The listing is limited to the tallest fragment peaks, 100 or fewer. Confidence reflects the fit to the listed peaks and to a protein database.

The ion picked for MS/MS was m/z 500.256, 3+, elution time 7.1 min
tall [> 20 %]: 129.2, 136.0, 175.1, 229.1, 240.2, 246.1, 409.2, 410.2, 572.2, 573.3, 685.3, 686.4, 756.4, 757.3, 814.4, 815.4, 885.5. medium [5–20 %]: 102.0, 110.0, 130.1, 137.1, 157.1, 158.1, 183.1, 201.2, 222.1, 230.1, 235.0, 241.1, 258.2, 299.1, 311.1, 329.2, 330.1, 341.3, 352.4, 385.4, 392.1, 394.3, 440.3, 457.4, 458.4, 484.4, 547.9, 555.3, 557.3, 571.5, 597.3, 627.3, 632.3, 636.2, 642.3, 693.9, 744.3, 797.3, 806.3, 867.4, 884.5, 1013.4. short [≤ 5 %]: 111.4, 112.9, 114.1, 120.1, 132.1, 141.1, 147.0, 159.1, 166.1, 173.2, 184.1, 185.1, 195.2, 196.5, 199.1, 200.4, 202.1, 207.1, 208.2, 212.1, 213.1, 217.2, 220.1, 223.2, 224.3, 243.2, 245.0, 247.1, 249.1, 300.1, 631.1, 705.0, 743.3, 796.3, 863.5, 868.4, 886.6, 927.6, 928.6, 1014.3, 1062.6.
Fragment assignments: imm(Y) 136.0 | y1-H2O 157.1 | y1 175.1 | a2 201.2 | b2 229.1 | y2 246.1 | a3 330.1 | y3-NH3 392.1 | y3 409.2 | y3 iso1 410.2 | y9(2+) 571.5 | y4 572.2 | b5-H2O 597.3 | y10(2+) 636.2 | y5 685.3 | b6 743.3 | y6 756.4 | b7 814.4 | y7 884.5
Match: LDEKEQALYYAR [0.99]
Calculated monoisotopic mass: 1497.7464 Da; Bonds covered: 9 of 11; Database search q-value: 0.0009; Measured neutral mass: 1497.746 Da; Residues whose order the peaks leave open: L1-D2, K4-E5

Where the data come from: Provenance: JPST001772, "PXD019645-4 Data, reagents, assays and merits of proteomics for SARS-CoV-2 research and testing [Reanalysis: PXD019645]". Peptides were generated by digestion with trypsin. Measured on Orbitrap Fusion Lumos. Fragment masses are of low resolution, good to about 0.5 m/z.